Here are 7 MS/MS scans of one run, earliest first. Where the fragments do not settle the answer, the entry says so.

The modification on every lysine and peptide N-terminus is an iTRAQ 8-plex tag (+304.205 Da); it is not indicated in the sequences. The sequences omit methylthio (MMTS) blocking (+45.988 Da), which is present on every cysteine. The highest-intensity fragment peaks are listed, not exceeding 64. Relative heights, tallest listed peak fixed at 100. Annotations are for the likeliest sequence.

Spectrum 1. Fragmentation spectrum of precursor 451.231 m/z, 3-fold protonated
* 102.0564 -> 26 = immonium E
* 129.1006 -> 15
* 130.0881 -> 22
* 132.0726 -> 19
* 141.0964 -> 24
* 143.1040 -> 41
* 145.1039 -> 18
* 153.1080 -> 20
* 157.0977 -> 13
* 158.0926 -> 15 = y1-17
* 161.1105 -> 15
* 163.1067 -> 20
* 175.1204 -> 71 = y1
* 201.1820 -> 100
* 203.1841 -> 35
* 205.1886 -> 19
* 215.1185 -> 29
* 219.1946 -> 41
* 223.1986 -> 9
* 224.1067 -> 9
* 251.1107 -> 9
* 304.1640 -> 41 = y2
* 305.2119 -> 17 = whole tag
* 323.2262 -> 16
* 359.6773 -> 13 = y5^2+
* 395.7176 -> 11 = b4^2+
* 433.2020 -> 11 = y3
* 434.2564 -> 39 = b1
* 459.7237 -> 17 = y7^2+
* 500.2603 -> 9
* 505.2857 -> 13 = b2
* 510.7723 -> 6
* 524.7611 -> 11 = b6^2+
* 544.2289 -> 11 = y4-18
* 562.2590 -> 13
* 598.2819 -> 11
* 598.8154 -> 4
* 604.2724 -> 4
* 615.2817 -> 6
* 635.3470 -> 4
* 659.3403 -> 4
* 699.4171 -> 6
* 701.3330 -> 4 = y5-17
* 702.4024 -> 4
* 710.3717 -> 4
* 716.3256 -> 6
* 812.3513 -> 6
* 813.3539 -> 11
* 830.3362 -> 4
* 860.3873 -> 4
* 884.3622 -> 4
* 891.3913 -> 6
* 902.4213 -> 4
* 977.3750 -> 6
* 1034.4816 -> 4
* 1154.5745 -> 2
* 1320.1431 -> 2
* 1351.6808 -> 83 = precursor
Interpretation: EAEREEER
Match probability: 0.95
Alternative assignments: none close
Formula: C47[13C]7H90N17[15N]O22
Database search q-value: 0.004

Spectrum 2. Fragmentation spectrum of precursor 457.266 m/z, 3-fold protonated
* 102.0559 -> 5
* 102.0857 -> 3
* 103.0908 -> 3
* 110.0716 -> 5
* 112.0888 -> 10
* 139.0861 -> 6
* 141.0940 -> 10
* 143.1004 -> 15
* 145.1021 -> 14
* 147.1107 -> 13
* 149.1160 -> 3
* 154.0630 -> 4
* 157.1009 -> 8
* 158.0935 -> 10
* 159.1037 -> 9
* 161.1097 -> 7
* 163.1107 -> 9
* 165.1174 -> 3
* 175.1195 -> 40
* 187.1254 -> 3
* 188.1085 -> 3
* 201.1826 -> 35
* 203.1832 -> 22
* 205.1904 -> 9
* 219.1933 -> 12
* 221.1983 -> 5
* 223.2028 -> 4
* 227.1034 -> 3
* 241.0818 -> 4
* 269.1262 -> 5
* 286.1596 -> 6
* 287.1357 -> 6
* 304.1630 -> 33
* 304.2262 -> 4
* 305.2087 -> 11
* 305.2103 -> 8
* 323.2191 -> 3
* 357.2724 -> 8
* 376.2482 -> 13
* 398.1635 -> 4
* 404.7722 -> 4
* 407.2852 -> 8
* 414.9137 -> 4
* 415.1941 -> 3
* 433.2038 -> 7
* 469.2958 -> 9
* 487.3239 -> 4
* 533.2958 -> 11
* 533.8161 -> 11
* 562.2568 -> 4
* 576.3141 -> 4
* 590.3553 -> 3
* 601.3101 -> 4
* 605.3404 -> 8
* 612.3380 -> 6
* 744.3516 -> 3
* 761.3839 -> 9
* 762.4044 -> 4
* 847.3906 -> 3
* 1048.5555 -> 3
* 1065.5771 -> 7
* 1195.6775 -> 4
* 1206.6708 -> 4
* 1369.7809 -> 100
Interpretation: none found

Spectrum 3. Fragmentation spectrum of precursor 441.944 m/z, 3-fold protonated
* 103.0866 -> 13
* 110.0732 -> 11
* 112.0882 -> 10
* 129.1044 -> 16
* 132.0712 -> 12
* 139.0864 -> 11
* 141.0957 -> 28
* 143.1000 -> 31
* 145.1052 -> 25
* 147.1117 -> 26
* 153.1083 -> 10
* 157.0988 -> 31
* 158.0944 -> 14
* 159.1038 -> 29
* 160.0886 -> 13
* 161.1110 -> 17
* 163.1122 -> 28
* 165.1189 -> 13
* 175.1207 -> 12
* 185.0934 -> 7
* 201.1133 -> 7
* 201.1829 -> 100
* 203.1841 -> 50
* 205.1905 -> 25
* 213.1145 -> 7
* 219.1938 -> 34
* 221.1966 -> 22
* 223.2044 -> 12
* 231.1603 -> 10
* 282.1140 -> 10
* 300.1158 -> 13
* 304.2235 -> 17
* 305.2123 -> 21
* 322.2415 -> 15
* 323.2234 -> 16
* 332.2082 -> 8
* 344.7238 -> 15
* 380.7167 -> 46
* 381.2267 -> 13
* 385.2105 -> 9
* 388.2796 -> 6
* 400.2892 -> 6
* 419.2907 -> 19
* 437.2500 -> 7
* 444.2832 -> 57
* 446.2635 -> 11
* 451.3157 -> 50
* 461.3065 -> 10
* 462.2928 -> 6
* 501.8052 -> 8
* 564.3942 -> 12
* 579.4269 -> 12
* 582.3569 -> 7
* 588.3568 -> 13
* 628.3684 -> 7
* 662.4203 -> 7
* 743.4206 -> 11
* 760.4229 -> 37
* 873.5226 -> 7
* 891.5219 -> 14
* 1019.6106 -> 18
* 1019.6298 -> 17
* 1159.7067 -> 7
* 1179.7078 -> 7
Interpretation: no reliable match

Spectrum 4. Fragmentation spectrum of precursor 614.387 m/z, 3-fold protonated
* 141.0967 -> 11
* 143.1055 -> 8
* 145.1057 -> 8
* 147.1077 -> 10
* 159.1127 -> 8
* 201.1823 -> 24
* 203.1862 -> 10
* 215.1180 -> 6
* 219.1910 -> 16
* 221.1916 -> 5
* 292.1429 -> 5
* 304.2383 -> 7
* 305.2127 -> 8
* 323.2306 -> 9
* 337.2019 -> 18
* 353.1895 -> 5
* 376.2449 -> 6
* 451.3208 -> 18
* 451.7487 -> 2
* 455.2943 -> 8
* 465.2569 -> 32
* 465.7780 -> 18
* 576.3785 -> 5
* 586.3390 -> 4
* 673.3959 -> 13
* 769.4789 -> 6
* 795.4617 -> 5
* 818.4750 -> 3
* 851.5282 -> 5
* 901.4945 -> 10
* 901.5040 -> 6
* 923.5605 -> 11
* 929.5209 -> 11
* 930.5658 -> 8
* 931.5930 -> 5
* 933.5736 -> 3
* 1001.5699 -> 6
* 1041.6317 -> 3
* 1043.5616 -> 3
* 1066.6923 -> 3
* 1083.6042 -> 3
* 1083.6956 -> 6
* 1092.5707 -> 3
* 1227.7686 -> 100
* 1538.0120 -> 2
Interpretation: unknown

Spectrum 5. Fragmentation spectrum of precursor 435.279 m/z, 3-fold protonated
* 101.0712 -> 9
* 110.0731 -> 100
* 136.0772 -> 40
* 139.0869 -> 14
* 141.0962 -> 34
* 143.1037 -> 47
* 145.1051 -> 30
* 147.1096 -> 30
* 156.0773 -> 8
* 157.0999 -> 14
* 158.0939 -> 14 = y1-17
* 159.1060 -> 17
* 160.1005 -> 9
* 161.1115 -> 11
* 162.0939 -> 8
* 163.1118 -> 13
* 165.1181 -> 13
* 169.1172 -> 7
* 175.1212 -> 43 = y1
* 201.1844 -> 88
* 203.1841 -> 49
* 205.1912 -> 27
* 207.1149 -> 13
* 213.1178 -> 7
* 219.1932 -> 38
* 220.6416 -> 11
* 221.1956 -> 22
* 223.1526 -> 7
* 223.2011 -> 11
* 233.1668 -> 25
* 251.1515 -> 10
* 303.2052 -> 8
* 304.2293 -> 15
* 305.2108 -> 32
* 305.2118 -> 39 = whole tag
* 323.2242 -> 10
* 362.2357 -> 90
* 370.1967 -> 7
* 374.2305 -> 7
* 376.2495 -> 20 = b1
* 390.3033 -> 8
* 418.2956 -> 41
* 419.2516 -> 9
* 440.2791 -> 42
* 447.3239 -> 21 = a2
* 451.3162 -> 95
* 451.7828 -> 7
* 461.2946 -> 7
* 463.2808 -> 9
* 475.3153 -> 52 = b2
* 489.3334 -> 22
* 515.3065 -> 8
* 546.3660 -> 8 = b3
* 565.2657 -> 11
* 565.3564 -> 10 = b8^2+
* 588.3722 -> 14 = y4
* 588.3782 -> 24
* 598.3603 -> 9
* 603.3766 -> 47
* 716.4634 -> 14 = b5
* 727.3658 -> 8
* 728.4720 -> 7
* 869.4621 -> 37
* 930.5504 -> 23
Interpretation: AVALGTRRR
Match probability: 0.45
Alternative assignments: GLAGHLK (confidence 0.15); something else (confidence 0.40)
Different peptides fit this precursor.

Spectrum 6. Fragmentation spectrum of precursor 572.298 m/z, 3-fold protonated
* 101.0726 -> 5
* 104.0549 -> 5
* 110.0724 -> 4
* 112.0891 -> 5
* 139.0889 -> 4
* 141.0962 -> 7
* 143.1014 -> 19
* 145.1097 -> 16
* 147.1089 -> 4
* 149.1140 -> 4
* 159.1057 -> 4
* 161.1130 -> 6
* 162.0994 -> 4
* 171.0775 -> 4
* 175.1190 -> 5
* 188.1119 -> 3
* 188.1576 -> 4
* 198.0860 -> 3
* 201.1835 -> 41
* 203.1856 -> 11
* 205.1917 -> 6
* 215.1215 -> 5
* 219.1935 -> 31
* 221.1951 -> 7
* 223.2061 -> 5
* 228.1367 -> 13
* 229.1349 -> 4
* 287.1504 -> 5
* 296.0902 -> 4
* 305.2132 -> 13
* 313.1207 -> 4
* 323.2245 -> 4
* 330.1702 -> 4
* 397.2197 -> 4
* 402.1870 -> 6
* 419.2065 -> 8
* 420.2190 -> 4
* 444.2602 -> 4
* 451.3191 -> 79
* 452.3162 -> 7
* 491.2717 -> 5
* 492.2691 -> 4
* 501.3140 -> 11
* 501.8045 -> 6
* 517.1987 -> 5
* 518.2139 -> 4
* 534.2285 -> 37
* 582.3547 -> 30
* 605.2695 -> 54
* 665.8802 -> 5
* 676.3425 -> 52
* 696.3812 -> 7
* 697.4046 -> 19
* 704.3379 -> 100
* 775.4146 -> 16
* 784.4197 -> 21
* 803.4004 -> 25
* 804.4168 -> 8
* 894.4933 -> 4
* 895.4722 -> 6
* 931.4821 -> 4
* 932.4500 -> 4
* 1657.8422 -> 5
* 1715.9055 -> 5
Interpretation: unknown

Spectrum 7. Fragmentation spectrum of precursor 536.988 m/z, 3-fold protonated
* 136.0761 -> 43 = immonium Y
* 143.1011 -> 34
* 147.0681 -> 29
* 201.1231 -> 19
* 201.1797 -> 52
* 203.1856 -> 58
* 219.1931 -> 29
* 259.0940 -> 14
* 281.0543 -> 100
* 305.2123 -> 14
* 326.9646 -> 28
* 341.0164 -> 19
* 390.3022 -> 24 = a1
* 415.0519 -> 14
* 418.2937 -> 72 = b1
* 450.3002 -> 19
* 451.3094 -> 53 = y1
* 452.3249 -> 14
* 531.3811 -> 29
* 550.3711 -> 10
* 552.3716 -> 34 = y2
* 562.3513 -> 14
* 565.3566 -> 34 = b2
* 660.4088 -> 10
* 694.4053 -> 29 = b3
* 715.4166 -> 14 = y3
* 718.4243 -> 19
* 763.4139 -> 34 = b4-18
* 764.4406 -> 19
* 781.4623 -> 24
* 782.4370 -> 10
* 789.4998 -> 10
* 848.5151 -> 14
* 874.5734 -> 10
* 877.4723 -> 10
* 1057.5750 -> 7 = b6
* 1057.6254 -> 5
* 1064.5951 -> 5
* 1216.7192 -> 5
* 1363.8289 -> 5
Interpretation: LFESLYTK
Match probability: 0.85
Alternative assignments: something else (confidence 0.15)
Formula: C62[13C]14H121N15[15N]2O20
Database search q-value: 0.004

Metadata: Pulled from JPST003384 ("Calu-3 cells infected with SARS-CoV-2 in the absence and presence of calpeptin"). The origin of the sample is Homo sapiens. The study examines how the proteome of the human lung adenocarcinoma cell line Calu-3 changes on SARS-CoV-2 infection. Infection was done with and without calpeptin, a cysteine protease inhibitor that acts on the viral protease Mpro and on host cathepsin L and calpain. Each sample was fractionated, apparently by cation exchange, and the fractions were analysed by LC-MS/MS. The sample: strain: Calu-3; material: cells. The protease used was trypsin. MS/MS acquired on TripleTOF 5600.